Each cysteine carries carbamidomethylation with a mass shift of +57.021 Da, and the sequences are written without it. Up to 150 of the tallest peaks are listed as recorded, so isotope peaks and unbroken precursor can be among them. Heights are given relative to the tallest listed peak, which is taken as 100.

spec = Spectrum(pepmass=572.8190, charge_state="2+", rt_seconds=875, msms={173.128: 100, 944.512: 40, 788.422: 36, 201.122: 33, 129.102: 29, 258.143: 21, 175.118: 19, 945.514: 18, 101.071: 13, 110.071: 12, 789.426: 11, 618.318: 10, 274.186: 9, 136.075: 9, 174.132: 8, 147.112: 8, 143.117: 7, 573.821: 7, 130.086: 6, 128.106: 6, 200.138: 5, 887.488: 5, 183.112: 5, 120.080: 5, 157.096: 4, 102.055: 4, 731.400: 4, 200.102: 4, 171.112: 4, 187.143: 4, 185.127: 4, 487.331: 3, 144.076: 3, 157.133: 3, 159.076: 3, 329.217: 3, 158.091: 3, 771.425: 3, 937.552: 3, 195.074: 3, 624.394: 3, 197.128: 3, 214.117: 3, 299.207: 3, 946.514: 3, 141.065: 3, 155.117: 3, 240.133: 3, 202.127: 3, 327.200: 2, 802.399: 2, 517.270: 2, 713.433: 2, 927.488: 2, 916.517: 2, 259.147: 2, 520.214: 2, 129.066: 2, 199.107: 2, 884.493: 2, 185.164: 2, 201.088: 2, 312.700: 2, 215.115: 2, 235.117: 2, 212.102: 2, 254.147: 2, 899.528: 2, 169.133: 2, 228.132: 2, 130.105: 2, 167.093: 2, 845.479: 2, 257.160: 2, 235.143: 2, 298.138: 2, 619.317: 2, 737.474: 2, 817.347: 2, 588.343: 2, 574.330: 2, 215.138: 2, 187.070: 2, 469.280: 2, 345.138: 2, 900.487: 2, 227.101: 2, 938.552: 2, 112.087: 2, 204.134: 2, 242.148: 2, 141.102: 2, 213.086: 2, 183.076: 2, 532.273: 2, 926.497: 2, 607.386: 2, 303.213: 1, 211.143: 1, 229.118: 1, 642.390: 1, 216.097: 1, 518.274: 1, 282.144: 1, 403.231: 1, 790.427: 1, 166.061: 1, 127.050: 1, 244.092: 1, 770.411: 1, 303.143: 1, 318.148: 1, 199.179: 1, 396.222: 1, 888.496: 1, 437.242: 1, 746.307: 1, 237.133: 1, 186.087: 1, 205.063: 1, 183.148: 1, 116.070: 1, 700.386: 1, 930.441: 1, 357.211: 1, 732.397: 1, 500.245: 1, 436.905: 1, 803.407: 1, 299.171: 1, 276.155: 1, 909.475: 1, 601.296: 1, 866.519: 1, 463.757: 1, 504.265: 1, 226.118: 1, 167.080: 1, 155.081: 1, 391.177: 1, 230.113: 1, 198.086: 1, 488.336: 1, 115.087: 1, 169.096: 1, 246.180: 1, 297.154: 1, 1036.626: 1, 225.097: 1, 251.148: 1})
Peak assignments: y1 +R (175.118), y2 +V (274.186), y3 +E (403.231), y4 +N (517.270), y5 +T (618.318), y6 +L (731.400), y7 +G (788.422), y8 +V (887.488), y9 +G (944.512), b2 +TV (201.122), b3 +G (258.143), b4 +V (357.211), y1-NH3 (158.091), y2-NH3 (257.160), y4-NH3 (500.245), y5-NH3 (601.296), y7-H2O (770.411), y9-H2O (926.497), y9-NH3 (927.488), y9-H2O++ (463.757), b2-H2O (183.112), b3-H2O (240.133), b5-H2O (396.222), a2 (173.128), a4 (329.217), int(VG-CO) (129.102), int(GL-CO) (143.117), int(VG) (157.096), int(GL) (171.112), int(LT-CO) (187.143), int(LT-H2O) (197.128), int(TN-H2O) (198.086), int(GVG) (214.117), int(LT) (215.138), int(TN) (216.097), int(EV) (229.118), int(NE) (244.092), int(GVGL) (327.200), int(TNE) (345.138), Imm-E (102.055), Imm-R-NH3 (112.087), int(VG-CO) M+1 (130.105), a2 M+1 (174.132), b2 M+1 (202.127), b3 M+1 (259.147), y4 M+1 (518.274), y5 M+1 (619.317), y6 M+1 (732.397), y7 M+1 (789.426), y7 M+2 (790.427), y8 M+1 (888.496), y9 M+1 (945.514), y9 M+2 (946.514)
Proposed peptides:
#1 TVGVGLTNEVR - 99%
Mods: none
Elemental formula: C48H85N15O17
Calculated mass: 1143.6248 Da
Precursor mass error: -1.2 ppm
Matched intensity: 65%
Bond coverage: 9 of 10
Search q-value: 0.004
Precursor neutral mass: 1143.623 Da
Order not fixed by the main ion series: T1-V2

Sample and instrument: Digest: trypsin. The peptide ions were fragmented by HCD; the mass spectrometer was Q Exactive HF.